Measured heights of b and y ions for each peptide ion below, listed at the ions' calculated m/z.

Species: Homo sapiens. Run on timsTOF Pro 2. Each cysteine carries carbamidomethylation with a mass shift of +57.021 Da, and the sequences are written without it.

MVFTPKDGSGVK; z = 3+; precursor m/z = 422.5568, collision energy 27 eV
231.116	4	b2
303.203	39	y3
390.235	13	y4
394.219	100	y8^2
444.743	54	y9^2
447.256	46	y5
562.283	64	y6
567.811	52	y11^2
690.378	55	y7
787.431	84	y8
888.479	24	y9
1020.482	10	b10

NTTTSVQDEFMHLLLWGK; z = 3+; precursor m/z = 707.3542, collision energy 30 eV
216.098	61	b2
317.146	43	b3
390.214	40	y3
433.766	73	y7^2
499.286	88	y8^2
503.298	63	y4
505.225	64	b5
604.294	47	b6
637.342	82	y10^2
729.466	38	y6
758.884	83	y12^2
808.419	40	y13^2
851.935	100	y14^2
902.459	90	y15^2
952.982	92	y16^2
1003.506	78	y17^2

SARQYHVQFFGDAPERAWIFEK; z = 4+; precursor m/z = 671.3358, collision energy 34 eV
276.155	39	y2
372.183	53	b6^2
421.717	41	b7^2
423.224	23	y3
443.236	25	b4
485.746	100	b8^2
559.281	32	b9^2
588.314	23	y9^2
606.299	31	b5
623.833	38	y10^2
661.325	30	b11^2
681.346	24	y11^2
709.857	18	y12^2
718.839	26	b12^2
743.358	22	b6
754.357	3	b13^2
783.391	29	y13^2
842.427	23	b7
856.925	29	y14^2
920.954	34	y15^2
970.485	20	b8
970.489	10	y16^2
1074.014	20	b18^2
1117.554	23	b9
1120.550	11	y18^2
1130.556	24	b19^2
1175.621	16	y9
1418.706	16	y12

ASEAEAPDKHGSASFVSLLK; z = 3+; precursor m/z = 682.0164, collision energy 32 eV
288.119	41	b3
518.738	95	b10^2
559.236	79	b6
637.367	100	y12^2
706.450	35	y6
743.407	41	y14^2
778.925	38	y15^2
864.519	58	y8
878.965	60	y17^2
987.002	56	y19^2
1008.572	29	y10
1036.469	52	b10
1145.631	27	y11

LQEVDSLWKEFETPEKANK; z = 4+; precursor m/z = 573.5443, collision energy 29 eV
242.150	30	b2
332.193	35	y3
343.695	100	y6^2
371.193	27	b3
394.219	45	y7^2
460.288	34	y4
532.275	44	y9^2
550.293	16	b9^2
585.288	4	b5
589.330	52	y5
596.796	27	y10^2
660.843	55	y11^2
672.320	32	b6
686.383	51	y6
753.883	23	y12^2
785.404	36	b7
787.431	37	y7
803.393	29	b13^2
810.425	54	y13^2
853.941	59	y14^2
911.455	89	y15^2
916.473	28	y8
960.989	38	y16^2
980.489	25	b16^2
1063.542	3	y9
1192.584	25	y10

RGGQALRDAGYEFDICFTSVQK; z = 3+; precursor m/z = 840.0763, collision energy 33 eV
275.171	36	y2
768.856	83	y12^2
905.420	72	b16^2
982.503	40	y8
982.518	64	b10
1029.479	33	b18^2
1124.539	100	y19^2

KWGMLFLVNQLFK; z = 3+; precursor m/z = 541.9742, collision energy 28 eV
294.181	48	y2
382.202	76	b6^2
503.243	100	b4
535.324	39	y4
616.328	54	b5
649.367	71	y5
748.410	39	y12^2
748.435	57	y6
763.396	79	b6
861.519	29	y7
876.480	23	b7
1008.588	34	y8

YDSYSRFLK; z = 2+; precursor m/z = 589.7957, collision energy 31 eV
279.098	48	b2
366.130	65	b3
407.265	64	y3
563.366	32	y4
650.398	58	y5
772.326	42	b6
813.462	57	y6
900.494	100	y7
919.394	47	b7
1015.521	88	y8
1032.479	19	b8

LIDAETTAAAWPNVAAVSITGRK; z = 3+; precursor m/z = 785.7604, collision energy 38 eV
380.737	62	y7^2
413.239	93	b4
451.775	88	y9^2
542.282	68	b5
574.367	55	y5
606.857	85	y12^2
643.330	47	b6
661.399	35	y6
699.896	58	y13^2
735.415	50	y14^2
744.377	36	b7
760.468	59	y7
770.933	83	y15^2
806.452	70	y16^2
815.415	32	b8
831.505	53	y8
856.976	100	y17^2
886.452	57	b9
902.542	27	y9
907.500	80	y18^2
957.489	29	b10
972.021	29	y19^2
1001.610	16	y10
1007.539	47	y20^2
1065.053	67	y21^2
1115.653	42	y11
1212.706	77	y12
1398.785	40	y13
1540.859	19	y15

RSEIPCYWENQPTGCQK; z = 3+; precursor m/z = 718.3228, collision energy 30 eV
275.171	22	y2
345.666	29	y6^2
373.183	29	b3
435.202	10	y3
453.711	24	b7^2
466.716	29	y8^2
486.267	61	b4
492.223	21	y4
531.238	26	y9^2
546.750	31	b8^2
593.271	11	y5
611.271	25	b9^2
624.277	30	y10^2
668.293	24	b10^2
690.324	100	y6
732.322	39	b11^2
743.350	35	b6
780.849	14	b12^2
818.383	9	y7
831.372	19	b13^2
834.351	17	y13^2
906.414	27	b7
932.425	19	y8
1061.468	41	y9
1092.493	11	b8
1221.536	12	b9
1247.547	16	y10
1335.579	14	b10
1410.611	8	y11
1463.637	9	b11

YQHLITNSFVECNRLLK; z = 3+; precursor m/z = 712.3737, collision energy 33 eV
429.188	64	b3
435.727	100	b7^2
479.243	62	b8^2
529.382	40	y4
542.272	37	b4
589.821	78	y9^2
633.337	55	y10^2
643.425	49	y5
655.356	54	b5
797.424	48	y13^2
803.456	20	y6
853.967	40	y14^2
881.920	52	b14^2
922.496	85	y15^2
932.498	51	y7
938.462	57	b15^2
957.479	31	b8
1031.567	60	y8
1178.635	47	y9

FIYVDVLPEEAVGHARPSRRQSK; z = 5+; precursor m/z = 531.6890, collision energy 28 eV
261.160	24	b2
638.318	52	b5
640.358	100	y11^2
674.406	86	y5
689.892	45	y12^2
725.411	30	y13^2
737.387	39	b6
789.932	35	y14^2
854.453	79	y15^2

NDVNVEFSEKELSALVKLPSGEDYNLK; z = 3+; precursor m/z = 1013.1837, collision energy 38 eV
537.303	46	y4
818.368	40	b7
887.947	56	b16^2
1008.536	42	b18^2
1022.479	18	y9
1248.647	49	y22^2
1263.658	29	y11
1298.181	45	y23^2
1355.203	100	y24^2
1562.733	35	b14

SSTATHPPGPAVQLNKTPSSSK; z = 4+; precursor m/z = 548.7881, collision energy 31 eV
390.188	44	b8^2
408.209	8	y4
481.269	61	y9^2
505.262	22	y5
606.309	38	y6
616.307	30	b13^2
682.315	59	b7
734.404	19	y7
755.915	34	y15^2
804.441	100	y16^2
836.390	31	b9
848.447	42	y8
872.971	23	y17^2
923.495	30	y18^2
961.531	39	y9
1103.548	26	b12
1413.770	25	y14